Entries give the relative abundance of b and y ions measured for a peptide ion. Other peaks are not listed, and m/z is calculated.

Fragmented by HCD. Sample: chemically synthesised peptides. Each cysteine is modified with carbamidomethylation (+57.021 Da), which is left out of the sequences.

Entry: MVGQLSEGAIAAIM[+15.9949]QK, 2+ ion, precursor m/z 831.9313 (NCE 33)
- 147.113|0.328 = y1
- 231.116|0.946 = b2
- 275.171|0.261 = y2
- 288.138|0.215 = b3
- 416.196|0.380 = b4
- 422.207|0.944 = y3
- 529.280|0.135 = b5
- 535.291|0.367 = y4
- 606.328|0.508 = y5
- 677.365|0.721 = y6
- 790.449|0.404 = y7
- 861.486|0.199 = y8
- 918.508|0.677 = y9
- 1047.550|0.323 = y10
- 1134.582|1.000 = y11
- 1247.666|0.425 = y12
- 1432.746|0.150 = y14

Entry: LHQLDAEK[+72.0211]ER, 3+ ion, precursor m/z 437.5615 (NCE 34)
- 175.119|1.000 = y1
- 251.150|0.308 = b2
- 252.642|0.018 = y3²⁺
- 304.162|0.228 = y2
- 304.164|0.228 = b5²⁺
- 379.209|0.360 = b3
- 492.293|0.063 = b4
- 504.278|0.379 = y3
- 568.783|0.056 = b9²⁺
- 607.320|0.103 = b5
- 633.320|0.193 = y4
- 678.357|0.019 = b6
- 704.357|0.114 = y5
- 819.384|0.026 = y6

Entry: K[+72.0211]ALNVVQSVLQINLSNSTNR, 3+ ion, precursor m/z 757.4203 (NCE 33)
- 175.119|0.375 = y1
- 272.160|0.207 = b2
- 289.162|0.088 = y2
- 349.216|0.122 = b6²⁺
- 413.245|0.090 = b7²⁺
- 456.761|0.206 = b8²⁺
- 477.242|0.143 = y4
- 499.287|0.164 = b4
- 591.284|0.181 = y5
- 598.356|0.531 = b5
- 678.317|0.736 = y6
- 697.424|0.412 = b6
- 791.401|0.483 = y7
- 825.483|0.174 = b7
- 905.444|1.000 = y8
- 912.515|0.186 = b8
- 1011.583|0.240 = b9
- 1018.528|0.611 = y9
- 1146.586|0.631 = y10
- 1259.670|0.430 = y11

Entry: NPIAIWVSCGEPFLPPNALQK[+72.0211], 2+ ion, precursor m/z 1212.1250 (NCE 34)
- 212.103|0.671 = b2
- 325.187|1.000 = b3
- 347.193|0.138 = y2
- 396.224|0.245 = b4
- 460.277|0.052 = y3
- 509.308|0.099 = b5

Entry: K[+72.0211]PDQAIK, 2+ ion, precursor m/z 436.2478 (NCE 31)
- 147.113|0.507 = y1
- 230.150|0.003 = y4²⁺
- 260.197|0.067 = y2
- 298.176|0.095 = b2
- 331.234|0.056 = y3
- 336.190|0.178 = y6²⁺
- 413.203|0.160 = b3
- 459.293|0.096 = y4
- 541.262|0.129 = b4
- 574.320|0.218 = y5
- 612.299|0.253 = b5
- 671.372|1.000 = y6
- 725.383|0.075 = b6

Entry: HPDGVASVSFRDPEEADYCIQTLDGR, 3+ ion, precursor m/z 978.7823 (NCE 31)
- 175.119|0.168 = y1
- 204.087|0.005 = b4²⁺
- 230.629|0.010 = y4²⁺
- 232.140|0.544 = y2
- 235.119|1.000 = b2
- 347.167|0.032 = y3
- 350.146|0.047 = b3
- 407.167|0.024 = b4
- 481.740|0.017 = y8²⁺
- 506.236|0.135 = b5
- 561.299|0.089 = y5
- 577.291|0.075 = b11²⁺
- 634.805|0.074 = b12²⁺
- 689.358|0.106 = y6
- 747.852|0.004 = b14²⁺
- 763.373|0.069 = b8
- 802.442|0.022 = y7
- 812.374|0.081 = b15²⁺
- 833.872|0.043 = y14²⁺
- 905.406|0.013 = b17²⁺
- 962.472|0.234 = y8
- 997.474|0.003 = b10
- 1042.971|0.026 = y17²⁺
- 1086.487|0.039 = y18²⁺
- 1123.495|0.028 = b20²⁺
- 1125.536|0.271 = y9
- 1136.021|0.041 = y19²⁺
- 1179.537|0.057 = y20²⁺
- 1215.056|0.156 = y21²⁺
- 1240.563|0.049 = y10
- 1293.100|0.255 = y23²⁺
- 1294.590|0.156 = b23²⁺
- 1311.600|0.019 = y11
- 1350.614|0.311 = y24²⁺
- 1352.103|0.215 = b24²⁺
- 1380.614|0.021 = b25²⁺
- 1399.140|0.313 = y25²⁺
- 1440.642|0.045 = y12
- 1666.738|0.128 = y14

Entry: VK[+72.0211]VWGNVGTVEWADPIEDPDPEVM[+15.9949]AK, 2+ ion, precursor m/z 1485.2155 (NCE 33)
- 147.113|0.084 = y1
- 300.192|0.804 = b2
- 365.185|0.211 = y3
- 399.260|0.461 = b3
- 464.254|0.131 = y4
- 585.340|0.140 = b4
- 690.349|1.000 = y6
- 756.404|0.154 = b6
- 855.472|0.216 = b7
- 902.429|0.946 = y8
- 1017.456|0.137 = y9
- 1146.498|0.120 = y10
- 1356.635|0.358 = y12
- 1542.699|0.103 = y14

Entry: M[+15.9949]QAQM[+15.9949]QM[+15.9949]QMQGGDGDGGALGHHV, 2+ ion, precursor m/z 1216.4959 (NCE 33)
- 255.145|0.810 = y2
- 276.101|0.885 = b2
- 347.138|0.588 = b3
- 392.204|0.375 = y3
- 449.226|0.549 = y4
- 475.197|0.334 = b4
- 562.310|0.308 = y5
- 622.232|0.185 = b5
- 690.368|0.189 = y7
- 747.390|0.715 = y8
- 919.438|0.795 = y10
- 1034.465|0.222 = y11
- 1091.486|0.316 = y12
- 1148.508|1.000 = y13